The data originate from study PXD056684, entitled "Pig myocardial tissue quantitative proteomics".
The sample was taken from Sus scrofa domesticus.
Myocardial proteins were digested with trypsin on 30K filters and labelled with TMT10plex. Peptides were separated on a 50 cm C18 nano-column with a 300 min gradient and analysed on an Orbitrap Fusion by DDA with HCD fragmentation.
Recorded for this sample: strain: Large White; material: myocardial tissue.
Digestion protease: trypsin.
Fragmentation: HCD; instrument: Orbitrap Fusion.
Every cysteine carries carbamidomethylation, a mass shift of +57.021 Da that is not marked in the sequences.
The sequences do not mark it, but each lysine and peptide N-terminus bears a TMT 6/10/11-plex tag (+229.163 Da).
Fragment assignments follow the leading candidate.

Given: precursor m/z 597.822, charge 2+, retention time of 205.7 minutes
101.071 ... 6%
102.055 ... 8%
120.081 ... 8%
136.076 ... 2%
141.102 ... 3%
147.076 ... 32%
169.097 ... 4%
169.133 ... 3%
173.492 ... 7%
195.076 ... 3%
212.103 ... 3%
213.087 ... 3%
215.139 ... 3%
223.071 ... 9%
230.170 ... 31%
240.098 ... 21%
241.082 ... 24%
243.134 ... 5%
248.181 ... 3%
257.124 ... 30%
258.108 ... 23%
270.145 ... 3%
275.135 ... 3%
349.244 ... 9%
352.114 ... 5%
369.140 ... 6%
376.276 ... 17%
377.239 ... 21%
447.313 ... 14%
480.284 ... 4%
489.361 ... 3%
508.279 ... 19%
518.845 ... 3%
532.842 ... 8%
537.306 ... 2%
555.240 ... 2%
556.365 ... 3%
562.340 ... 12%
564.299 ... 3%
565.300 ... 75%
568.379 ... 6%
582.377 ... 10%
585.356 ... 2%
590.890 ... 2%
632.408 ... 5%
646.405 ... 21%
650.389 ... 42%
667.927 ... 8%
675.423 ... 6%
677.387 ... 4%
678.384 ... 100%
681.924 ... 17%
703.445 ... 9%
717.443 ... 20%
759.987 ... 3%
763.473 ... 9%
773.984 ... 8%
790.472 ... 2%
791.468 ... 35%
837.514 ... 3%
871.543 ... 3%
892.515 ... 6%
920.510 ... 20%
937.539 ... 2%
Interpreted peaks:
mz,ion
678.384,b4
565.300,b3
650.389,a4
791.468,b5
147.076,y1
230.170,cleaved tag
257.124,y2-18
258.108,y2-17
377.239,b1
920.510,b6
508.279,b2
349.244,a1
763.473,a5
120.081,immonium F
102.055,immonium E
892.515,a6
101.071,immonium Q
243.134,int(LE)
480.284,a2
215.139,int(LE-28)
275.135,y2
537.306,a3
Best match: FMGLLEQQ
Estimated probability: 99%
Molecular formula: C51[13C]4H88N11[15N]O15S | Theoretical neutral mass: 1193.6317 Da | Cleavages seen: 7 of 7 | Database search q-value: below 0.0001 | Measured neutral mass: 1193.629 Da | Order taken from the database: none
Probably co-isolated: GVAGALRPLVQAALPATSESPVLDAK/5 at m/z 598.75, with y1 376.276, y2 447.313, y3 562.340, b5 585.356, y4 675.423, y6 871.543